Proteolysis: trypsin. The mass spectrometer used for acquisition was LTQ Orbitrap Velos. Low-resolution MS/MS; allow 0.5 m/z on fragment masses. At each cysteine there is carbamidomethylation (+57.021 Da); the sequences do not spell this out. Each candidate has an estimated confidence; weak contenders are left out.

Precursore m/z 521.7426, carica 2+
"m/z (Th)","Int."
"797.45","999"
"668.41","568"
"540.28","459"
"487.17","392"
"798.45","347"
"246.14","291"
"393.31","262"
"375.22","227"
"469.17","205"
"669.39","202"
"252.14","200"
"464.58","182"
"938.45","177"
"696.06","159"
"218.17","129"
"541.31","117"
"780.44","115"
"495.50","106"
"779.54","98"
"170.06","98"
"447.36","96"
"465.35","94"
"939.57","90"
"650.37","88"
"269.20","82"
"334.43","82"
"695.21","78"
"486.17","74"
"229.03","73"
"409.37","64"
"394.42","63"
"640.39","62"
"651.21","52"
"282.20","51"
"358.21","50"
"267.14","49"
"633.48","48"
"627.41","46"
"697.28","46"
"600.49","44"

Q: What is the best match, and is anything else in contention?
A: NMEQFFAR
Confidence: 99%

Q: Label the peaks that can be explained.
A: 393.31 = y3, 540.28 = y4, 668.41 = y5, 797.45 = y6, 375.22 = b3, 650.37 = b5, 229.03 = b2-NH3, 358.21 = b3-NH3, 486.17 = b4-NH3, 218.17 = a2, 246.14 = b2 or y2, 780.44 = y6-NH3 or b6-NH3, 394.42 = y3 isotope, 541.31 = y4 isotope, 669.39 = y5 isotope, 798.45 = y6 isotope

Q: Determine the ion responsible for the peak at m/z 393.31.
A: For m/z 393.31, the assignment is y3: the last 3 residues (FAR), charge 1+.

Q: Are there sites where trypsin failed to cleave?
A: Zero.

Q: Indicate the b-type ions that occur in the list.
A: b3 and b5.